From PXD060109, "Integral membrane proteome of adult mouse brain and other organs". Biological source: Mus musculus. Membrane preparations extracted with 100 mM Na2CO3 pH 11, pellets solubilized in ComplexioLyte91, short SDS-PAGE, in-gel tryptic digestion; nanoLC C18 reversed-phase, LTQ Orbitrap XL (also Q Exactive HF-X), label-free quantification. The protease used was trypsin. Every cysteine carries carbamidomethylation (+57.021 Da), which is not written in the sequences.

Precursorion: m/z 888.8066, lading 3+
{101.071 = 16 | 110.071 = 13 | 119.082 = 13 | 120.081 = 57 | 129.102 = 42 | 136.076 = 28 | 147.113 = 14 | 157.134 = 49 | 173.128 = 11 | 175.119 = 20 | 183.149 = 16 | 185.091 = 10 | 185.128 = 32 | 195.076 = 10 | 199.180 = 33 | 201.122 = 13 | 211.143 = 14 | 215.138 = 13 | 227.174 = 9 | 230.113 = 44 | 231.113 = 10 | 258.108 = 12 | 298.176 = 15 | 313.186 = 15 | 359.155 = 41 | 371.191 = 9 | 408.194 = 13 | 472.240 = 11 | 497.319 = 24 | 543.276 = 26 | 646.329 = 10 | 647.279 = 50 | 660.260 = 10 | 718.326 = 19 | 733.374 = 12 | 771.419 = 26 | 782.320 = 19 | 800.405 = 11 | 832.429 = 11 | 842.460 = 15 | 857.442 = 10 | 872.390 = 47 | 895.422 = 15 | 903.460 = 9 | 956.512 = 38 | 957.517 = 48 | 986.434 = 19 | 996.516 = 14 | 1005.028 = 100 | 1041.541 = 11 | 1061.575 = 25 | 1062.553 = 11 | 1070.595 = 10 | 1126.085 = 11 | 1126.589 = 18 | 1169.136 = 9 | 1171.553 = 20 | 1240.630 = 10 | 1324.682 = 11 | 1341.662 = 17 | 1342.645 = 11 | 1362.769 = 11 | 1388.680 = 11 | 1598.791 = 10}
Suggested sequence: unknown